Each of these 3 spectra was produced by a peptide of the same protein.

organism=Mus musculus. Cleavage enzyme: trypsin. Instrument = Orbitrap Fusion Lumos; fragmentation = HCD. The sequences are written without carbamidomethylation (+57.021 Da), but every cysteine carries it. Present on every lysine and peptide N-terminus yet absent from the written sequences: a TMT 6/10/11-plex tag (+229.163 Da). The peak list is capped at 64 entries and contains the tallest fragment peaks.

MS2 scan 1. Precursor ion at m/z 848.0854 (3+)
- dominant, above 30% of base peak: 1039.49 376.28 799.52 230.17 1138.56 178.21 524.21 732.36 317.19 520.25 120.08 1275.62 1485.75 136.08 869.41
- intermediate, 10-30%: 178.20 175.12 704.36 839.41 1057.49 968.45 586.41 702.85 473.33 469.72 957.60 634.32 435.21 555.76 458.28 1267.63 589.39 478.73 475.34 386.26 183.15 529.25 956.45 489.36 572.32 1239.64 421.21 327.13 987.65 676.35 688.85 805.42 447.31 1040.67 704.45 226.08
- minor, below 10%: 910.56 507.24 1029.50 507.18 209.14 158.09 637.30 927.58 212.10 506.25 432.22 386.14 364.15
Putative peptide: LDNCHSTPLHVAEYMLDAAR, almost certain
Marked peaks: Y immonium at 136.08, y1-NH3 at 158.09, y1 at 175.12, cleaved tag at 230.17, y3 at 317.19, internal AEY at 364.15, y4 at 432.22, b5++ at 435.21, b2 at 458.28, b6-H2O++ at 469.72, b6++ at 478.73, y9++ at 520.25, b7++ at 529.25, b3 at 572.32, b9++ at 634.32, y6 at 676.35, b10++ at 702.85, a4 at 704.36, b4 at 732.36, y7 at 839.41, b5 at 869.41, b6 at 956.45, y8 at 968.45, a7 at 1029.50, y9 at 1039.49, b7 at 1057.49, y10 at 1138.56, a9 at 1239.64, b9 at 1267.63, y11 at 1275.62, y13 at 1485.75

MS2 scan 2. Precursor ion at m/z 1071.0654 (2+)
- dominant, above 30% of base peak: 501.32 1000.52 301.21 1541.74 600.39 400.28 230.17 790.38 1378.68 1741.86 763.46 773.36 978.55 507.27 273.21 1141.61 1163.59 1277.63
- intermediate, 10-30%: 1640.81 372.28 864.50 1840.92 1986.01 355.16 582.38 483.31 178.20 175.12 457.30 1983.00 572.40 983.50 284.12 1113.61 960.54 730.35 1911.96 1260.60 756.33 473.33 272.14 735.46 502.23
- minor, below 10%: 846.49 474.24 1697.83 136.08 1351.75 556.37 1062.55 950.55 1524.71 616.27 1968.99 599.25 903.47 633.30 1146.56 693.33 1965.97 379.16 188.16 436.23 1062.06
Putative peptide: AVTVYTNYPLPGEAFNR, almost certain
Marked peaks: Y immonium at 136.08, y1 at 175.12, cleaved tag at 230.17, y2-NH3 at 272.14, a1 at 273.21, internal PGE at 284.12, b1 at 301.21, internal PGEA at 355.16, a2 at 372.28, internal YTN at 379.16, b2 at 400.28, y3 at 436.23, a3 at 473.33, b3-H2O at 483.31, b3 at 501.32, internal PGEAF at 502.23, y4 at 507.27, a4 at 572.40, b4-H2O at 582.38, b4 at 600.39, internal PGEAFN at 616.27, y6 at 693.33, a5 at 735.46, b5 at 763.46, y7-NH3 at 773.36, y7 at 790.38, b6-H2O at 846.49, b6 at 864.50, y8 at 903.47, a7 at 950.55, b7-H2O at 960.54, b7 at 978.55, y9-NH3 at 983.50, y9 at 1000.52, precursor-H2O++ at 1062.06, precursor-NH3++ at 1062.55, a8 at 1113.61, b8 at 1141.61, y10-NH3 at 1146.56, y10 at 1163.59, y11-NH3 at 1260.60, y11 at 1277.63, b10 at 1351.75, y12 at 1378.68, y13-NH3 at 1524.71, y13 at 1541.74, y14 at 1640.81, y15 at 1741.86, y16 at 1840.92

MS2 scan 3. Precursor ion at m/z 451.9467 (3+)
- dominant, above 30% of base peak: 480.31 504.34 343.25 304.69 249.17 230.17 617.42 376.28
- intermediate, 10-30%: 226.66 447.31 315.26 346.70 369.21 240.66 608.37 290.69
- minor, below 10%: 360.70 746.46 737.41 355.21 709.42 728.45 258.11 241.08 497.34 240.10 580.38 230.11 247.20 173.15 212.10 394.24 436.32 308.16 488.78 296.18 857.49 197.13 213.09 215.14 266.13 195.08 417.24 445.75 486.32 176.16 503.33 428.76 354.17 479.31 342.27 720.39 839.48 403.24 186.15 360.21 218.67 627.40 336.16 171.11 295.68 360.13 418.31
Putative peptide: LHQELGAK, almost certain
Marked peaks: internal LG at 171.11, internal QE-CO at 230.11, cleaved tag at 230.17, internal QE-H2O at 240.10, b2++ at 240.66, internal QE at 258.11, internal HQ at 266.13, b3-H2O++ at 295.68, b3-NH3++ at 296.18, b3++ at 304.69, a1 at 315.26, b1 at 343.25, b4-H2O++ at 360.21, b4-NH3++ at 360.70, b4++ at 369.21, y1 at 376.28, b5-NH3++ at 417.24, y6-H2O++ at 428.76, b6-NH3++ at 445.75, y2 at 447.31, b2 at 480.31, y3-H2O at 486.32, y3 at 504.34, a3 at 580.38, b3 at 608.37, y4 at 617.42, a4 at 709.42, b4-NH3 at 720.39, y5-H2O at 728.45, b4 at 737.41, y5 at 746.46, y6-NH3 at 857.49

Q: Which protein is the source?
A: Glycogen debranching enzyme (Agl, F8VPN4).